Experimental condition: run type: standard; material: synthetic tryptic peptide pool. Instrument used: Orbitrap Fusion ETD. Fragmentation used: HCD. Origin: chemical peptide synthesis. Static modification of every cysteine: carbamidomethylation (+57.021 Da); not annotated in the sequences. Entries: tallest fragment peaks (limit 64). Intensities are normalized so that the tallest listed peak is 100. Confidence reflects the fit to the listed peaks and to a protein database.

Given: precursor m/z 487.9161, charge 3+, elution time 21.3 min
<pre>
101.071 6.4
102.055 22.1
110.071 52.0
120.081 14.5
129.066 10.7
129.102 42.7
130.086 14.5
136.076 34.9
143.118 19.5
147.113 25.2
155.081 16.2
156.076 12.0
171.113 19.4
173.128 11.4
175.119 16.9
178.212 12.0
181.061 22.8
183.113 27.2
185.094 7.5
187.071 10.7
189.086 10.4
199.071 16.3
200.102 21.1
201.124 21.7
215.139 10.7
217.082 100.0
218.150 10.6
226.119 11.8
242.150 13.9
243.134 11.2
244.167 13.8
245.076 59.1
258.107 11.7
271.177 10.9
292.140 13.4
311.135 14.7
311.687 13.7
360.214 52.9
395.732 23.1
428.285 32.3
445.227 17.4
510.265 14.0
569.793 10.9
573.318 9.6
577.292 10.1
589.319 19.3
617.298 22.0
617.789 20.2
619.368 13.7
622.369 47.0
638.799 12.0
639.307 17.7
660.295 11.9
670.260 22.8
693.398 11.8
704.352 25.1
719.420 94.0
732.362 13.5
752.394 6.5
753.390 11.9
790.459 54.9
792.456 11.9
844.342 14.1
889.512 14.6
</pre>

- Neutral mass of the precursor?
  It is 1460.726 Da, since (m/z − 1.00728) × 3 gives that value.

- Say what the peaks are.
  [(147.113, "y1 +K"), (218.150, "y2 +A"), (428.285, "y4 +PL"), (622.369, "y6 +GH"), (311.687, "y6^2"), (719.420, "y7 +P"), (360.214, "y7^2"), (790.459, "y8 +A"), (395.732, "y8^2"), (245.076, "b2 +DE"), (129.102, "y1-H2O"), (130.086, "y1-NH3"), (201.124, "y2-NH3"), (217.082, "a2"), (101.071, "GA-CO internal"), (129.066, "GA internal"), (143.118, "AV-CO internal"), (155.081, "PG internal"), (171.113, "AV internal"), (187.071, "EG internal"), (200.102, "GAA internal"), (226.119, "APG internal"), (242.150, "AAV internal"), (258.107, "EGA internal"), (292.140, "PGH internal"), (573.318, "PGHPLA internal"), (102.055, "imm(E)"), (110.071, "imm(H)")]

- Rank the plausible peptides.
  DEEGAAVAPGHPLAK
Conf.: secure

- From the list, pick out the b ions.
  b2.

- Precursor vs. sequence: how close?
  That is an error of +0.4 ppm, since the calculated m/z is 487.9159.